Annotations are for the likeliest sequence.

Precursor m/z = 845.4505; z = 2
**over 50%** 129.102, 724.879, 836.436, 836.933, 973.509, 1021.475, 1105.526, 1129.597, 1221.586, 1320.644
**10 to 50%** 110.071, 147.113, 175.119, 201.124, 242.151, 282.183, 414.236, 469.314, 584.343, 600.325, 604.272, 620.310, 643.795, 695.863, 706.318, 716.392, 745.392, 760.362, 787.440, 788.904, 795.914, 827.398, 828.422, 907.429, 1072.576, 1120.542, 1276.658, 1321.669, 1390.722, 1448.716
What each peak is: y1 (175.119), internal VT (201.124), b2 (242.151), internal VTVN (414.236), b4 (469.314), y6 (604.272), y14 2+ (724.879), y8 (760.362), y15 2+ (788.904), prec-H2O 2+ (836.436), prec-NH3 2+ (836.933), y9 (907.429), y10 (1021.475), y11 (1120.542), y12 (1221.586), y13 (1320.644)
Proposed sequence: IQKVTVNFGVGEAGDR (almost certain)
Calculated monoisotopic mass: 1688.8846 Da
Precursor mass error: +1.1 ppm
From protein: Large ribosomal subunit protein uL5 (rpl5, Q6LXE0)
Position in protein: 17-32
Organism: Methanococcus maripaludis

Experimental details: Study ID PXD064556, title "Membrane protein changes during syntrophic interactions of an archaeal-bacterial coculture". Organisms in this study: Nitratidesulfovibrio vulgaris str. Hildenborough and Methanococcus maripaludis S2. The sample: treatment: monoculture; material: whole cells; medium: CCMA medium, anaerobic, 37 °C; time: stationary phase. The proteins underwent trypsin digestion. Data were collected with HCD fragmentation on Orbitrap Exploris 480.